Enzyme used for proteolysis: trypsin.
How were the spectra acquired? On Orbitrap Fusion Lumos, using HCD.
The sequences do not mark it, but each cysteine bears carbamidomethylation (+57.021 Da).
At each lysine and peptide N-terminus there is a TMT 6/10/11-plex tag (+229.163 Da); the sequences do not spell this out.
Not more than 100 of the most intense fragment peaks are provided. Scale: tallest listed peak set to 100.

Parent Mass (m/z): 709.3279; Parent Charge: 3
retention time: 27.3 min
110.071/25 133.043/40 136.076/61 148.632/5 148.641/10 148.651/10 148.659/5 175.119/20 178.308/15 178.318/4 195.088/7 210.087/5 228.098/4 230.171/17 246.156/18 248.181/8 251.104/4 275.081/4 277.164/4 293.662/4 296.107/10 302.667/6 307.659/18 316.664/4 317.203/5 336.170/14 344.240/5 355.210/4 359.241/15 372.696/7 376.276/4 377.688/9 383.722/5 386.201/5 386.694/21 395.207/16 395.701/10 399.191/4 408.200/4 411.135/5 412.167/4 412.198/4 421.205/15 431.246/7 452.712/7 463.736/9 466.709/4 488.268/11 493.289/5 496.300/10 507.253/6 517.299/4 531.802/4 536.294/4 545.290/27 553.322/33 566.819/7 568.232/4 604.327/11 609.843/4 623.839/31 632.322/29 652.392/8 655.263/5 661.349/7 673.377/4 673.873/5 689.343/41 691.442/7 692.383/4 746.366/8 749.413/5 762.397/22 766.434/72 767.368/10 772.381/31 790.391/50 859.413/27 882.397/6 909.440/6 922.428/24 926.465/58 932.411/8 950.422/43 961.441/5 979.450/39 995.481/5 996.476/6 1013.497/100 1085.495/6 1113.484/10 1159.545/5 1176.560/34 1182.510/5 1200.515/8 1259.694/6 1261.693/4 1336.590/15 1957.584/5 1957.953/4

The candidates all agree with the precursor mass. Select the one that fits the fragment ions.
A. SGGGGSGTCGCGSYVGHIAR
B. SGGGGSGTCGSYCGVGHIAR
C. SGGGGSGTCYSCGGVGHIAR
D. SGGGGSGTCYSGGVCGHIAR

Answer: C, SGGGGSGTCYSCGGVGHIAR.

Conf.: firm
Ions assigned: 110.071: H immonium, 133.043: C(cam) immonium, 136.076: Y immonium, 175.119: y1, 195.088: int. GH, 230.171: cleaved tag, 246.156: y2, 251.104: int. YS, 275.081: int. CGG, 277.164: y5^2, 317.203: b1, 355.210: y7^2, 359.241: y3, 383.722: y8^2, 411.135: int. CYS, 431.246: b3, 463.736: y9^2, 488.268: b4, 496.300: y4, 507.253: y10^2, 536.294: y5-17, 545.290: b5, 553.322: y5, 604.327: a6, 632.322: b6, 652.392: y6, 661.349: a7, 689.343: b7, 692.383: y7-17, 749.413: y8-17, 762.397: a8, 766.434: y8, 772.381: b8-18, 790.391: b8, 909.440: y9-17, 922.428: a9, 926.465: y9, 932.411: b9-18, 950.422: b9, 995.481: y10-18, 996.476: y10-17, 1013.497: y10, 1085.495: a10, 1113.484: b10, 1176.560: y11, 1182.510: b11-18, 1200.515: b11, 1336.590: y12